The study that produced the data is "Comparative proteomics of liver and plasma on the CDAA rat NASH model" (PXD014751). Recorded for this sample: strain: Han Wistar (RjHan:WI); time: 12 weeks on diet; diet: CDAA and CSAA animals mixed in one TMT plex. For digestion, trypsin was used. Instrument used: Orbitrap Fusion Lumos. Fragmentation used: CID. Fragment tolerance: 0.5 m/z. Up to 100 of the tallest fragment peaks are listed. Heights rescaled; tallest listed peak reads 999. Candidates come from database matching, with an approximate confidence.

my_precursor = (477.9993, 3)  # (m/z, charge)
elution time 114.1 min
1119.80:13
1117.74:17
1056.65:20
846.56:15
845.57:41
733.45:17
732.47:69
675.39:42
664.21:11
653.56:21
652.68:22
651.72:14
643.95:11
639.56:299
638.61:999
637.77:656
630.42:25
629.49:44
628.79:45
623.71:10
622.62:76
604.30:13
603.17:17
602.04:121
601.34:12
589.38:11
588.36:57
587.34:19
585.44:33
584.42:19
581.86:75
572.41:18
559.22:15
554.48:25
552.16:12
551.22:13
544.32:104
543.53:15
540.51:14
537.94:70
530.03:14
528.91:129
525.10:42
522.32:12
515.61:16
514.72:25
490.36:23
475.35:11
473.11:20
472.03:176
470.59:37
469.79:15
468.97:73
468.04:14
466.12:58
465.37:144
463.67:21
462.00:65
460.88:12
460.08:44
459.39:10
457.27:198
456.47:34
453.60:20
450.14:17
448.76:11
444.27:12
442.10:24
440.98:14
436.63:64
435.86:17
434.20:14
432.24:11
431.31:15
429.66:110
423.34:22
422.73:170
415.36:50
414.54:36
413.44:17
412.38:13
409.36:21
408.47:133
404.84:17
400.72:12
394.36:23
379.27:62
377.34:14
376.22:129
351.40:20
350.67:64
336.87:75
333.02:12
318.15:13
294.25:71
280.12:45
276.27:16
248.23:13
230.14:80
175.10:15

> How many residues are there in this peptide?
The peptide has 7 residues.

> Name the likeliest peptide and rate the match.
(+229.16)-K(+229.16)LGSLVK(+229.16) 0.99

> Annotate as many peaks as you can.
376.22 = y1; 588.36 = y3; 675.39 = y4; 732.47 = y5; 845.57 = y6; 379.27 = b3++; 422.73 = b4++; 528.91 = b6++; 457.27 = y2-H2O; 472.03 = prec-H2O+++; 377.34 = y1 isotope; 589.38 = y3 isotope; 733.45 = y5 isotope; 846.56 = y6 isotope